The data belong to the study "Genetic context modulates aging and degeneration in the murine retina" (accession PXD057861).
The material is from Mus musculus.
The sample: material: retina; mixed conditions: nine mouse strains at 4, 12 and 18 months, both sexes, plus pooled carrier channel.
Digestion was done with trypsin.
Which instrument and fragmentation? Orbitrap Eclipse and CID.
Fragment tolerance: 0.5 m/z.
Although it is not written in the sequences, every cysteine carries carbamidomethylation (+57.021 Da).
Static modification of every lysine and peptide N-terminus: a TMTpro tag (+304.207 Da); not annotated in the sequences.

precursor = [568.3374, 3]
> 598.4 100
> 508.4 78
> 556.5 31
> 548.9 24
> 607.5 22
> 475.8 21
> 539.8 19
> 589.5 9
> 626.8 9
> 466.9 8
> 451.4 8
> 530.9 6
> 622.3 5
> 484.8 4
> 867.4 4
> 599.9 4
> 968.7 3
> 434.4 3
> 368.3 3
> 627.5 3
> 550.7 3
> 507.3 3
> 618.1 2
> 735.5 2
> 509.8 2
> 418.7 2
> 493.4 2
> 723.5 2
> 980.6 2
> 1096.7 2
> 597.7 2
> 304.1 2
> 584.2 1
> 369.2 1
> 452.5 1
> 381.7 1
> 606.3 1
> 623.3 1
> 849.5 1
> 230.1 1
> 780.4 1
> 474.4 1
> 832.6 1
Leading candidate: VAFTGSTQVGK
Probability: 99%
Other candidates: none close
Chemical formula: C64[13C]14H129N15[15N]4O22; Calculated mass: 1701.9911 Da; Precursor error: -0.4 ppm; Share of listed intensity explained: 79%; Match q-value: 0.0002; Protein: Aldehyde dehydrogenase 1A1 (Aldh1a1, P24549); Protein positions: 242-252; Species: Mus musculus; Measured neutral mass: 1701.990 Da
Peak labels: 368.3 y4++, 451.4 y1+, 452.5 y1+ isotope, 475.8 b7-H2O++, 484.8 b7++, 508.4 y2+, 539.8 b8-H2O++, 548.9 b8++, 589.5 y3-H2O+ or b9-H2O++, 598.4 b9++, 607.5 y3+, 618.1 b10-H2O++, 622.3 b3+, 623.3 b3+ isotope, 626.8 b10++, 735.5 y4+, 867.4 b6+, 968.7 b7+, 980.6 y7+